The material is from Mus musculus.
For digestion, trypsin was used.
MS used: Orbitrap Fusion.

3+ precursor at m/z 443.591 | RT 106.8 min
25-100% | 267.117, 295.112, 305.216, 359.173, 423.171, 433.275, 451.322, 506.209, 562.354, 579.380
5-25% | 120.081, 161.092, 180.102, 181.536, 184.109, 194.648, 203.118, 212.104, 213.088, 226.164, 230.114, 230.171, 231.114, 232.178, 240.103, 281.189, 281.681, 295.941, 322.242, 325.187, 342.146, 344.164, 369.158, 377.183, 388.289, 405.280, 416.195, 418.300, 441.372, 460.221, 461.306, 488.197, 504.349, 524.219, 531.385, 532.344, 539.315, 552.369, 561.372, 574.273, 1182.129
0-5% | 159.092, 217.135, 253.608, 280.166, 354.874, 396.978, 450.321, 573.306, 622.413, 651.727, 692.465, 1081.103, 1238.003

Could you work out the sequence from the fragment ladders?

The neutral mass calculated from the precursor m/z 443.591 and charge 3+ is 1327.751 Da.

y ions, from the C-terminus, starting at water plus a proton (19.018):
y1 451.322: +432.304 = K(+304.21)
y2 579.380: +128.058 = Q
y3 692.465: +113.085 = L/I
Delta mass, final y ion to intact peptide (MH+): 636.29 = a stretch that the mass alone does not identify

b-ion ladder, read starting at the N-terminus, from a single proton (1.007):
b2 295.112: +294.105 = perhaps F + M(+15.99), or M + Y (order unknown)
b3 423.171: +128.059 = Q
b4 524.219: +101.048 = T

Across the two ladders, b 524.219 to the complement of y 692.465: 113.08 = L/I

Result: <294.105>QTLLQK(+304.21), incomplete where a mass is shown. L is written for L/I.

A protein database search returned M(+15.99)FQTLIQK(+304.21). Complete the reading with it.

294.105 = M(+15.99)F (calculated 294.104)
Calculated mass 1327.749 Da; observed 1327.751 Da.

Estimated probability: 0.99
Peak labels: imm F (120.081) | internal-QT-H2O (212.104) | y1++ (226.164) | internal-QT (230.114) | b2-CH4SO+ (231.114) | a2+ (267.117) | y2-NH3++ (281.681) | b2+ (295.112) | whole tag (305.216) | b3-CH4SO+ (359.173) | internal-FQT (377.183) | b3+ (423.171) | y1+ (451.322) | b4-CH4SO+ (460.221) | b4-H2O+ (506.209) | b4+ (524.219) | y2-H2O+ (561.372) | y2-NH3+ (562.354) | b5-CH4SO+ (573.306) | y2+ (579.380) | y3+ (692.465)